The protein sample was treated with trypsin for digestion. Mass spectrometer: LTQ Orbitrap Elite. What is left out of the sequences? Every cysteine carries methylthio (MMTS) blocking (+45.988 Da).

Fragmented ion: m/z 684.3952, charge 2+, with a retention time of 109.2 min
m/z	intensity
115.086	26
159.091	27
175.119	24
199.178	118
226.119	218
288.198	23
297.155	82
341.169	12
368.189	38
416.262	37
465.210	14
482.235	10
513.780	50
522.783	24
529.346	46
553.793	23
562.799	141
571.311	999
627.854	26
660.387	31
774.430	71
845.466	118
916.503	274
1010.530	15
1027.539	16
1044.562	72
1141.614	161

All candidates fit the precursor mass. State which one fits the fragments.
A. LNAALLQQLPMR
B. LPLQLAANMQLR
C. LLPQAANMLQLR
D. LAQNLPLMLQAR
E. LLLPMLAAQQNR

C, namely LLPQAANMLQLR.

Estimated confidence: high, 99%
Fragment assignments:
mz,ion
175.119,y1
416.262,y3
529.346,y4
660.387,y5
774.430,y6
845.466,y7
916.503,y8
1044.562,y9
522.783,y9^2
1141.614,y10
571.311,y10^2
627.854,y11^2
1027.539,y9-NH3
562.799,y10-NH3^2
199.178,a2
226.119,PQ internal
297.155,PQA internal
482.235,PQAAN internal